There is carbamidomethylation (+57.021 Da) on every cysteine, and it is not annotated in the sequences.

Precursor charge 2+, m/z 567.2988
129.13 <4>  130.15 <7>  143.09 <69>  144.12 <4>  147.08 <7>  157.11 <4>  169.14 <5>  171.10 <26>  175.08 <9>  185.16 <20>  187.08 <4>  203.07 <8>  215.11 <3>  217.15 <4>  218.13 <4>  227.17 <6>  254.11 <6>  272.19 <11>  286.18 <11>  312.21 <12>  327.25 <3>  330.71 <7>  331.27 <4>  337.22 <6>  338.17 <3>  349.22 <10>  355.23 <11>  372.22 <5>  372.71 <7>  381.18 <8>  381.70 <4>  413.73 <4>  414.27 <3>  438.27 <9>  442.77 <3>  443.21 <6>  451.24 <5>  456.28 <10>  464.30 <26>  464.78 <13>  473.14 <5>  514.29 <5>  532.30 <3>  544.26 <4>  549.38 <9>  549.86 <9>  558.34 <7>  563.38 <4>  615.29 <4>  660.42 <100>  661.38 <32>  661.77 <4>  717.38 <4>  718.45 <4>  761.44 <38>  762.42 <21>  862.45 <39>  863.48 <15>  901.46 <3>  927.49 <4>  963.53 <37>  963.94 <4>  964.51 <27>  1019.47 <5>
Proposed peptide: GITTTPVDMAK - 99%
PTMs: none; Share of listed intensity explained: 66%; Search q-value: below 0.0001; Protein: A-type ATP synthase subunit A (atpA, A9A2R0); Location: 106-116; Organism: Nitrosopumilus maritimus; Neutral mass: 1132.583 Da; Stretches of unproven order: G1-I2
Assigned peaks: y1 = 147.08, y2 = 218.13, y3 = 349.22, y4 = 464.30, y5 = 563.38, y6 = 660.42, y6(2+) = 330.71, y7 = 761.44, y7(2+) = 381.18, y8 = 862.45, y9 = 963.53, b2 = 171.10, b3 = 272.19, y1-H2O = 129.13, y1-NH3 = 130.15, b3-H2O = 254.11, b4-H2O = 355.23, b5-H2O = 456.28, a2 = 143.09, precursor-H2O(2+) = 558.34, y6 isotope = 661.38, y7 isotope = 762.42, y8 isotope = 863.48

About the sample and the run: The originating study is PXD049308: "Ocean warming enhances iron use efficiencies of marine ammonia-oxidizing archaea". Organism: Nitrosopumilus maritimus SCM1. Sample details: strain: SCM1; material: whole cells; medium: trace metal clean medium with 1 mM ammonia. The proteins had been digested by trypsin. The instrument used was Orbitrap Fusion. Expect fragment mass errors of up to 0.5 m/z.